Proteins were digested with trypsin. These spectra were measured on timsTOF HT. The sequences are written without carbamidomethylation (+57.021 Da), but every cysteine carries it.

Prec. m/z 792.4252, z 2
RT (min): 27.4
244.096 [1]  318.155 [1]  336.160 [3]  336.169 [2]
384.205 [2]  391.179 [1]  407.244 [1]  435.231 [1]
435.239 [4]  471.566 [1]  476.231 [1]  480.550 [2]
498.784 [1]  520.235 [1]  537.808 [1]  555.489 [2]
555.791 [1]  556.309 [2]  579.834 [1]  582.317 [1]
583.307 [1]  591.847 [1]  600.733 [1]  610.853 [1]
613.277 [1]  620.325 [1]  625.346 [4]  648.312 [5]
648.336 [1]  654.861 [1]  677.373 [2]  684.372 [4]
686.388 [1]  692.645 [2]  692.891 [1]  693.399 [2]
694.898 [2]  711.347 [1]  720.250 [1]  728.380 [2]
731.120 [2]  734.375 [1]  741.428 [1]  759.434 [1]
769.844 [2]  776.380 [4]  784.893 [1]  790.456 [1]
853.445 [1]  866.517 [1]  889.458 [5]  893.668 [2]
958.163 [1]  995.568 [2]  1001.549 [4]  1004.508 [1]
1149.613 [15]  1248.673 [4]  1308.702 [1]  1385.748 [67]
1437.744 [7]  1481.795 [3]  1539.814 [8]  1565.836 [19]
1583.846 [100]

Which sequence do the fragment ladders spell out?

The precursor ion at m/z 792.4252 carries charge 2+, so its neutral mass is 1582.836 Da.

y ladder as read from the C-terminus, with water plus a proton (19.018) as the base:
y 391.179: +372.161 = tentatively W + W
y 520.235: +129.056 = E
y 648.312: +128.077 = K
y 776.380: +128.068 = Q
y 889.458: +113.078 = L/I
y 1149.613: +260.155 = possibly F + L/I
y 1248.673: +99.060 = V
y 1385.748: +137.075 = H
What is left from the last y ion to MH+: 198.10 = possibly P + T

b-ion series, N-terminus onward, starting at 1.007 (a proton):
b 336.169: +335.162 = a stretch that the mass alone does not identify
b 435.239: +99.070 = V
b 1308.702: +873.463 = a stretch that the mass alone does not identify
b 1437.744: +129.042 = E
MH+ - H2O - last b ion: 128.09 = K

Across the two ladders, b 1308.702 to the complement of y 391.179: 115.03 = tentatively D

Reading, N- to C-terminus: <198.10>HV<260.155>LQKE<115.03>EK (unresolved stretches are given as masses). L is written for L/I.

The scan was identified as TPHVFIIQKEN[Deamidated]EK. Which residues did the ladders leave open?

198.10 Da is TP, whose residues add up to 198.100.
260.155 Da is FI, whose residues add up to 260.152.
115.03 Da is N[Deamidated], whose residues add up to 115.027.
The whole peptide comes to 1582.836 Da, against 1582.836 measured.

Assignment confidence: very likely
Marked peaks:
1583.846,prec
1385.748,y11
1149.613,y9
1437.744,b12
648.312,y5
889.458,y7
776.380,y6
1248.673,y10
684.372,y11-H2O(2+)
435.239,b4
336.169,b3
677.373,b6-H2O
384.205,int HVF
391.179,y3
1308.702,b11
654.861,b11(2+)
790.456,b7-H2O
407.244,a4
520.235,y4
318.155,b3-H2O